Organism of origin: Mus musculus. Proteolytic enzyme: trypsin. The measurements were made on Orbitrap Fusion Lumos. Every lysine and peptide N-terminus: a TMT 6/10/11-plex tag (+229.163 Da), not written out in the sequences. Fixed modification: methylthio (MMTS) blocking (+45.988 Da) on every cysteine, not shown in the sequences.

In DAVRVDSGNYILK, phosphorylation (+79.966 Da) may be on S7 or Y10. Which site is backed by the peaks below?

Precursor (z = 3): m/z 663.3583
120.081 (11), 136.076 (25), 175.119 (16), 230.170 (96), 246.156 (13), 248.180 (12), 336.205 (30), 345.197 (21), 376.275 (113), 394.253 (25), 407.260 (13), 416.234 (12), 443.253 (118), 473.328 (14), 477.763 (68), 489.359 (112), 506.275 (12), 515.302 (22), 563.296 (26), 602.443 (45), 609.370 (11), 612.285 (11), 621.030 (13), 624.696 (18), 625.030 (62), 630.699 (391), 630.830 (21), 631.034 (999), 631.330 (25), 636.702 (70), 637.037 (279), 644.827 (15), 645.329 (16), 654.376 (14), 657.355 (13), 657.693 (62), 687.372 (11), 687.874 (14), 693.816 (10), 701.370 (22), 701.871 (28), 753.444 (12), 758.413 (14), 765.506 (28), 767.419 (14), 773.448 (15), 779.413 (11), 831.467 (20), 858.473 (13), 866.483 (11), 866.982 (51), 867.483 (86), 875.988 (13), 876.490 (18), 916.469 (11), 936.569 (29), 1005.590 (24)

Ion(s) b9++ at 612.285, y4 at 765.506 and y6 at 936.569: match for S7, no match for Y10. Result: site S7, DAVRVDS(+79.97)GNYILK.

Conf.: 0.99
Fragment annotation: 376.275 = y1, 489.359 = y2, 602.443 = y3, 765.506 = y4, 936.569 = y6, 345.197 = b1, 416.234 = b2, 515.302 = b3, 336.205 = b4++, 443.253 = b6++, 612.285 = b9++, 693.816 = b10++, 1005.590 = y7-H3PO4, 773.448 = y12-H3PO4++, 654.376 = b4-NH3, 753.444 = b5-NH3, 867.483 = b6-H2O, 477.763 = b7-H3PO4++, 506.275 = b8-H3PO4++, 563.296 = b9-H3PO4++, 644.827 = b10-H3PO4++, 701.370 = b11-H3PO4++, 630.699 = precursor-H3PO4+++, 657.355 = precursor-H2O+++, 136.076 = Y immonium, 230.170 = cleaved tag, 645.329 = b10-H3PO4++ isotope, 701.871 = b11-H3PO4++ isotope